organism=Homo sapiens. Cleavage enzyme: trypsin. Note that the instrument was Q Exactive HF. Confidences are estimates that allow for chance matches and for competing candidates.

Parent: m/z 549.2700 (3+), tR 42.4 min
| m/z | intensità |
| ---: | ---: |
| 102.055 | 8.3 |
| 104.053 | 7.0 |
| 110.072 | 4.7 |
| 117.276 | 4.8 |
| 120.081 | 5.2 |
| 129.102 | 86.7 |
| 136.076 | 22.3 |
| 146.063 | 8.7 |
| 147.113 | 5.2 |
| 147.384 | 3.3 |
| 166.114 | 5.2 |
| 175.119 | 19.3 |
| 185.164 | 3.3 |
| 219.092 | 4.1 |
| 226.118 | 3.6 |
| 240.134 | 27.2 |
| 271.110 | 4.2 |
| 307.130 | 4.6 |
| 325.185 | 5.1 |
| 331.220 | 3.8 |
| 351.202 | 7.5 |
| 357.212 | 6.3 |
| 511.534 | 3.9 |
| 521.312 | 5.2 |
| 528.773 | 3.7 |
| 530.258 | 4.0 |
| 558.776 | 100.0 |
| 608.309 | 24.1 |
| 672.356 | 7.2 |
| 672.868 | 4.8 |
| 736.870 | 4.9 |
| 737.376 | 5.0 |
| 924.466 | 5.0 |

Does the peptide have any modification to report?
Yes. What should be reported: acetylation on the N-terminus.

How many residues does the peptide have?
Peptide length = 13 residues.

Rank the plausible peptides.
[Acetyl]-MEKVPGEMEIERR (probable)

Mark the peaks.
102.055 -> imm. E; 104.053 -> imm. M; 146.063 -> a1; 166.114 -> y2^2+; 175.119 -> y1; 331.220 -> y2; 357.212 -> internal EKV; 530.258 -> b4; 558.776 -> y9^2+; 608.309 -> y10^2+; 672.356 -> y11^2+; 736.870 -> y12^2+; 737.376 -> y12^2+ isotope

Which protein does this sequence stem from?
Cytoglobin (CYGB, Q8WWM9), residues 1 to 13.

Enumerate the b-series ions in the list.
b4.

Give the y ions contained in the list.
y1, y2, y9, y10, y11 and y12.

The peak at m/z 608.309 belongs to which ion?
The peak at m/z 608.309 belongs to y10^2+, i.e. the last 10 residues (VPGEMEIERR), charge 2+.